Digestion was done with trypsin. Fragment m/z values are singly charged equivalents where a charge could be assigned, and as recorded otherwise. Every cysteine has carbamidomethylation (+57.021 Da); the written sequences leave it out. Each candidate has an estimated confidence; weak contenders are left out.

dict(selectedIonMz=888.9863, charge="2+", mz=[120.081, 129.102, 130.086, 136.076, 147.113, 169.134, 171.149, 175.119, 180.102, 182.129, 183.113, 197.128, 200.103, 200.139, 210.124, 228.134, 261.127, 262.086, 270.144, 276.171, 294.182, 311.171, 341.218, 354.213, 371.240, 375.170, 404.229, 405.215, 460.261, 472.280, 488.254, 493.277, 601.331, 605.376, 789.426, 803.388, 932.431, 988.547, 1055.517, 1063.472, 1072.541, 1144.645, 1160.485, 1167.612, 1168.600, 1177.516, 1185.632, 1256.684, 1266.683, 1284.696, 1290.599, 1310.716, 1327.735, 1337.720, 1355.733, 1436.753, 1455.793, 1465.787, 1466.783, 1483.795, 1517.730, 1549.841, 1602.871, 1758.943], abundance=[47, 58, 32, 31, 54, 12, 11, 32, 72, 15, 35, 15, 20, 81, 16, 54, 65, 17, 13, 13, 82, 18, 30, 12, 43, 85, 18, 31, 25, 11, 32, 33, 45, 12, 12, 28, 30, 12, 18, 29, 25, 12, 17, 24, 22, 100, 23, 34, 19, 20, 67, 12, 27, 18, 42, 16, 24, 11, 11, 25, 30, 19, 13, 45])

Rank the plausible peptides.
1) QVLYERPGELVAQFK (confidence 99%)

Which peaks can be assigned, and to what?
294.182	y2
200.139	a2
129.102	y1-H2O
228.134	b2
147.113	y1
120.081	immonium F
1355.733	b12
493.277	y4
130.086	y1-NH3
405.215	y3-NH3
136.076	immonium Y
341.218	b3
1327.735	a12
1072.541	b9
1483.795	b13
1455.793	a13
1167.612	b10-H2O
1185.632	b10
1168.600	b10-NH3
1284.696	b11
200.103	int. AQ
1549.841	y13
1266.683	b11-H2O
1337.720	b12-H2O
404.229	y3-H2O
1055.517	b9-NH3
1436.753	y12
210.124	b2-H2O
276.171	y2-H2O
1144.645	y10
789.426	b6
988.547	y9
1466.783	b13-H2O iso1
1465.787	b13-H2O

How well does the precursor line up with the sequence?
The calculated m/z comes out at 888.9858, for an error of +0.6 ppm.

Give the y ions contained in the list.
y1, y2, y4, y9, y10, y12 and y13.